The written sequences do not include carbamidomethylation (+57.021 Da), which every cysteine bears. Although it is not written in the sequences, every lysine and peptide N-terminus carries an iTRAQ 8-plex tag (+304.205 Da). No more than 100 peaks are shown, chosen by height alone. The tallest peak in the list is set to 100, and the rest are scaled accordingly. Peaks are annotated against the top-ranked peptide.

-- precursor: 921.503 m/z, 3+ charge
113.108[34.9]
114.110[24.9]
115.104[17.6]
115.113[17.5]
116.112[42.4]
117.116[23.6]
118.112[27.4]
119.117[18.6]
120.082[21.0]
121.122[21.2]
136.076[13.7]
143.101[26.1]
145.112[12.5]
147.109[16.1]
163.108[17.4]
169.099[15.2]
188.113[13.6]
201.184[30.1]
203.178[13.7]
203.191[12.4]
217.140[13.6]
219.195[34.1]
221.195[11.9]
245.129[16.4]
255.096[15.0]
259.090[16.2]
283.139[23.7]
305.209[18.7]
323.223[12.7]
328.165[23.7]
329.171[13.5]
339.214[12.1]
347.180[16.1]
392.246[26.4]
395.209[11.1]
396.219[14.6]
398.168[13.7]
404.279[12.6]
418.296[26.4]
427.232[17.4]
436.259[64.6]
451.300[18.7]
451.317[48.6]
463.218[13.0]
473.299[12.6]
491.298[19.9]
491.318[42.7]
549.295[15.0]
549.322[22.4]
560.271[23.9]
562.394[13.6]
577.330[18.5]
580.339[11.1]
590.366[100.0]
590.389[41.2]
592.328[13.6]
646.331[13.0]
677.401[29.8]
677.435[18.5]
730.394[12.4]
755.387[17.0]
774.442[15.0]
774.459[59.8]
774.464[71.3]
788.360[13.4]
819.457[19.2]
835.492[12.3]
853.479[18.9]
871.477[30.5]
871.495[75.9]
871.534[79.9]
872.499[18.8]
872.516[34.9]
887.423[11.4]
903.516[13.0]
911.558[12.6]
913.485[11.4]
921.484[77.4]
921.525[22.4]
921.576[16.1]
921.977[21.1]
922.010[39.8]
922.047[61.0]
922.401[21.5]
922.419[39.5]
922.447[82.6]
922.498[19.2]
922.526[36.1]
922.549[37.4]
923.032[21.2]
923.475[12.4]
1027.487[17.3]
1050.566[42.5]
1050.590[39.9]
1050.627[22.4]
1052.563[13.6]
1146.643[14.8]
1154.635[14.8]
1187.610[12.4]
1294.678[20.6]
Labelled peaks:
113.11  reporter ion
114.11  reporter ion
115.10  reporter ion
115.11  reporter ion
116.11  reporter ion
117.12  reporter ion
118.11  reporter ion
119.12  reporter ion
121.12  reporter ion
283.14  int. PAN
339.21  y3 2+
392.25  b1
398.17  int. DPAN
436.26  y5 2+
451.32  y1
463.22  int. FTVD
473.30  b2-H2O
491.32  b2
560.27  int. PFTVD
562.39  a3
577.33  y8 2+
590.39  b3
677.40  y3
774.46  y4
871.53  y5
903.52  b6-H2O
1050.57  b7
1294.68  b9
Proposed sequence: SVVPFSEPFTVDPANPPPEK
Chance of being right: 99%
Next best: none
Monoisotopic mass: 2761.4788 Da
Share of listed intensity explained: 33%
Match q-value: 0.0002
From protein: NAD(P)-binding domain-containing protein (Ahy_B03g061681, A0A444ZRI4)
Protein positions: 155-174
Protein's organism: Arachis hypogaea
Precursor neutral mass: 2761.487 Da

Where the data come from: The sample under study is from Arachis hypogaea. Proteolysis was carried out with trypsin. Instrument for these spectra: TripleTOF 5600.